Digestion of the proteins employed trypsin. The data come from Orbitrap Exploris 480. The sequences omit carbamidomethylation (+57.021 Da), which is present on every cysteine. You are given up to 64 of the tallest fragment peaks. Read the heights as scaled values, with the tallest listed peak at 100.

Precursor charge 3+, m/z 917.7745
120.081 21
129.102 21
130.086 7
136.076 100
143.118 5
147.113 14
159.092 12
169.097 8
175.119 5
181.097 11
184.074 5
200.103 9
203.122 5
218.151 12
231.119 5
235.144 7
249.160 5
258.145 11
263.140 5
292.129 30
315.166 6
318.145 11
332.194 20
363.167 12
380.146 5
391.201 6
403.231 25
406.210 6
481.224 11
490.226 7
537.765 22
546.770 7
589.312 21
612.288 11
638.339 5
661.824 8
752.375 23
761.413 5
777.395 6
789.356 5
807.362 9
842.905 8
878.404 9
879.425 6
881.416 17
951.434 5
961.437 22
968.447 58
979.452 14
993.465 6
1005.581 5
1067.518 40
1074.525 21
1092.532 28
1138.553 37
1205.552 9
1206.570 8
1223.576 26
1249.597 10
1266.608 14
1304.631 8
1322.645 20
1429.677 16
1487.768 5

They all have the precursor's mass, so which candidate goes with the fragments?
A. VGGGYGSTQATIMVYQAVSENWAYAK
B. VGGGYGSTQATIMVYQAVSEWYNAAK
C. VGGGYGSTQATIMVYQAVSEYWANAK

Answer: C

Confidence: 0.99
Ion assignments:
| m/z | ion |
|---|---|
| 147.11 | y1 |
| 218.15 | y2 |
| 332.19 | y3 |
| 403.23 | y4 |
| 589.31 | y5 |
| 752.38 | y6 |
| 881.42 | y7 |
| 968.45 | y8 |
| 1067.52 | y9 |
| 1138.55 | y10 |
| 1266.61 | y11 |
| 1429.68 | y12 |
| 807.36 | b9 |
| 878.40 | b10 |
| 979.45 | b11 |
| 1092.53 | b12 |
| 1223.58 | b13 |
| 1322.65 | b14 |
| 130.09 | y1-NH3 |
| 315.17 | y3-NH3 |
| 1249.60 | y11-NH3 |
| 789.36 | b9-H2O |
| 961.44 | b11-H2O |
| 1074.53 | b12-H2O |
| 1304.63 | b14-H2O |
| 129.10 | a2 |
| 200.10 | internal QA |
| 203.12 | internal MV-CO |
| 231.12 | internal MV |
| 235.14 | internal VY-CO |
| 258.15 | internal AVS |
| 263.14 | internal VY |
| 292.13 | internal YQ |
| 363.17 | internal YQA |
| 380.15 | internal SEY |
| 391.20 | internal VYQ |
| 136.08 | imm(Y) |
| 159.09 | imm(W) |